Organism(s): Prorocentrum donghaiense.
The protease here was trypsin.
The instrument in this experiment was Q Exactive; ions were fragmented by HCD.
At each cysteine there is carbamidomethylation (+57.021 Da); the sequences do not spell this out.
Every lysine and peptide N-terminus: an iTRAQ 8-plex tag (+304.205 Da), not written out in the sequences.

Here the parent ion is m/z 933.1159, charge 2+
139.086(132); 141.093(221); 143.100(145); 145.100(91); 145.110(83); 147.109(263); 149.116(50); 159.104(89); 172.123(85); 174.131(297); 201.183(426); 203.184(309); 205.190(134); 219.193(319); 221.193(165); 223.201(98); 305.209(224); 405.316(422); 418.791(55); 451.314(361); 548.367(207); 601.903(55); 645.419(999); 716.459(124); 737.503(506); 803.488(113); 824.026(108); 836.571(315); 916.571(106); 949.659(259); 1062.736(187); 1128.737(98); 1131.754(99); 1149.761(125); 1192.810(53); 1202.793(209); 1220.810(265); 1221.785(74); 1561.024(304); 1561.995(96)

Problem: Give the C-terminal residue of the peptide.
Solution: K (lysine).

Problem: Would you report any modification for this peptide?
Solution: Negative.

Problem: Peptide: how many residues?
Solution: 9 residues.

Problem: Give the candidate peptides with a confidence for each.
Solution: KVIISAPPK (0.99)

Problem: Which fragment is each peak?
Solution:
305.209 whole tag
451.314 y1
548.367 y2
601.903 b6-H2O++
645.419 y3
716.459 y4
737.503 b1
803.488 y5
836.571 b2
916.571 y6
949.659 b3
1062.736 b4
1128.737 y8
1131.754 b5-H2O
1149.761 b5
1192.810 a6
1202.793 b6-H2O
1220.810 b6